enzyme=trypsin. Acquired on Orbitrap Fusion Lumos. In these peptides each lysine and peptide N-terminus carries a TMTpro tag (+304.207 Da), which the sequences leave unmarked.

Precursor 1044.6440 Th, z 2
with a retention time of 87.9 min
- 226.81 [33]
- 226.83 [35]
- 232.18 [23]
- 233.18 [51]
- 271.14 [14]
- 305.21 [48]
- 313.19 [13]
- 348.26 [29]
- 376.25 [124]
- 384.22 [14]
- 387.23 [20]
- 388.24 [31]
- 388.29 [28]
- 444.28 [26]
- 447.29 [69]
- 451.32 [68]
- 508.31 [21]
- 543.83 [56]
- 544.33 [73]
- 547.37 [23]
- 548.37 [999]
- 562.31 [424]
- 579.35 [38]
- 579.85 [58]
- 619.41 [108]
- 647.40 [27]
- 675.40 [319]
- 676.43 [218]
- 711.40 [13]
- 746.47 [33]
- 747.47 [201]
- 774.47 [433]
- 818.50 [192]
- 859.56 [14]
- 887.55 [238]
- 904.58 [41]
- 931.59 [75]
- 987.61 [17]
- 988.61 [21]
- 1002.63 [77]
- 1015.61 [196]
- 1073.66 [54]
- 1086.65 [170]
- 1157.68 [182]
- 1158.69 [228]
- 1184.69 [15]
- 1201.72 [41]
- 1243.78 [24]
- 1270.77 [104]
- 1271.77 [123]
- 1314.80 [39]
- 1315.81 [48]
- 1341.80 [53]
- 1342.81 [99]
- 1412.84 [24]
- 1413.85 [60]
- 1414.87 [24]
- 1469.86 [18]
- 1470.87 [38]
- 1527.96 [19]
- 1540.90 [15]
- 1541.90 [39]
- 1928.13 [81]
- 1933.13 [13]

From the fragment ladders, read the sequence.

For precursor m/z 1044.6440 and charge 2+: neutral mass 2087.273 Da.

Stepping through the y ions from the C-terminus, beginning from water plus a proton (19.018):
y1 451.32: +432.30 = K(+304.21)
y2 548.37: +97.05 = P
y3 619.41: +71.04 = A
y4 676.43: +57.02 = G
y5 747.47: +71.04 = A
y6 818.50: +71.03 = A
y7 931.59: +113.09 = L/I
y8 1002.63: +71.04 = A
y9 1073.66: +71.03 = A
y10 1201.72: +128.06 = Q
y11 1314.80: +113.08 = L/I
Mass difference, last y ion to MH+: 773.48 = a gap that this step does not resolve

b ions: N-terminus first, starting mass one proton (1.007):
b1 376.25: +375.24 = A with the terminal +304.21
b2 447.29: +71.04 = A
b3 562.31: +115.02 = D
b4 675.40: +113.09 = L/I
b5 774.47: +99.07 = V
b6 887.55: +113.08 = L/I
b7 1015.61: +128.06 = Q
b8 1086.65: +71.04 = A
b9 1157.68: +71.03 = A
b10 1270.77: +113.09 = L/I
b11 1341.80: +71.03 = A
b12 1412.84: +71.04 = A
b13 1469.86: +57.02 = G
b14 1540.90: +71.04 = A
From the last b ion to the whole peptide (MH+, less water): 529.37 = maybe K(+304.21) + P; order not shown

Peptide match AADIVLQAAIAAGAPK; calc. mass 2087.260 Da. The steps do not tell L from I, so the letters chosen there are not shown by the ladders.

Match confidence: 90%
Ion assignments:
internal-QAA	271.14
whole tag	305.21
internal-LQA	313.19
a1	348.26
b1	376.25
internal-LQAA	384.22
b2	447.29
y1	451.32
y2	548.37
b3	562.31
y3	619.41
a4	647.40
b4	675.40
y4	676.43
a5	746.47
y5	747.47
b5	774.47
y6	818.50
a6	859.56
b6	887.55
y7	931.59
a7	987.61
a7 iso1	988.61
y8	1002.63
b7	1015.61
y9	1073.66
b8	1086.65
b9	1157.68
b9 iso1	1158.69
y10-NH3	1184.69
y10	1201.72
b10	1270.77
b10 iso1	1271.77
y11	1314.80
y11 iso1	1315.81
b11	1341.80
b12	1412.84
b13	1469.86
b14	1540.90